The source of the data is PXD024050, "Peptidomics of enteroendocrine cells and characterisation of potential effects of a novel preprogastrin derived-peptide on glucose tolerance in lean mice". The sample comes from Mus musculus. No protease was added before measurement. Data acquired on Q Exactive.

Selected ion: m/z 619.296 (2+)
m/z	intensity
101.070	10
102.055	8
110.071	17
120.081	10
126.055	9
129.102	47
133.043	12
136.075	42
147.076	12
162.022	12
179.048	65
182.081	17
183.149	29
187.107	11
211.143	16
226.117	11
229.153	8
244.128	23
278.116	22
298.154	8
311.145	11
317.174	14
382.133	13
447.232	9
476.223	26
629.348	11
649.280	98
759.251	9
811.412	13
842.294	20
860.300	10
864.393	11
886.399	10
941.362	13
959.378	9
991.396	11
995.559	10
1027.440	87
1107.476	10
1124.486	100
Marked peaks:
102.055  immonium E
110.071  immonium H
136.075  immonium Y
182.081  y1
183.149  a2
211.143  b2
476.223  internal PPSGH
649.280  y6
1027.440  y10
1124.486  y11
Putative IDs:
- IPPSGHPPESGY (confidence 0.90)
Modifications: none | Molecular formula: C56H80N14O18 | Matched intensity: 50% | Backbone bonds with an ion: 4 of 11 | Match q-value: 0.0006 | Protein: Lipoma-preferred partner homolog (Lpp, Q8BFW7) | Position in protein: 277-288 | Taxon: Mus musculus | Precursor neutral mass: 1236.577 Da | Order taken from the database: P3-H6, P7-G11